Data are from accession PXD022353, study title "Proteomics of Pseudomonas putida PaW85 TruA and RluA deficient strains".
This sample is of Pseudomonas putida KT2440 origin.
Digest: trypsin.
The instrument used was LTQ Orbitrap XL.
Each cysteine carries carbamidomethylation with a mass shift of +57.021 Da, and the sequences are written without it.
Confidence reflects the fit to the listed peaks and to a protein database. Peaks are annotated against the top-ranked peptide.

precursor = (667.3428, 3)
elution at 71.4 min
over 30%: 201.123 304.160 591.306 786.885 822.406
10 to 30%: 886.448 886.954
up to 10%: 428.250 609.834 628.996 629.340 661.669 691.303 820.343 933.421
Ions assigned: 201.123 -> a2 | 304.160 -> y2 | 428.250 -> b4 | 591.306 -> y16^3 | 628.996 -> y17^3 | 661.669 -> prec-NH3^3 | 691.303 -> y6 | 786.885 -> y14^2 | 820.343 -> y7 | 822.406 -> y15^2 | 886.448 -> y16^2 | 886.954 -> y16^2 M+1 | 933.421 -> y8
Candidate peptides:
- DLKANGNRVVLEGNTDER, 0.90
Elemental formula: C81H138N28O31
Precursor mass error: -0.9 ppm
Share of listed intensity explained: 97%
Bonds covered: 8 of 17
From protein: Peptidoglycan-associated lipoprotein (pal, P0A138)
Position in protein: 88-105
Neutral mass: 1999.007 Da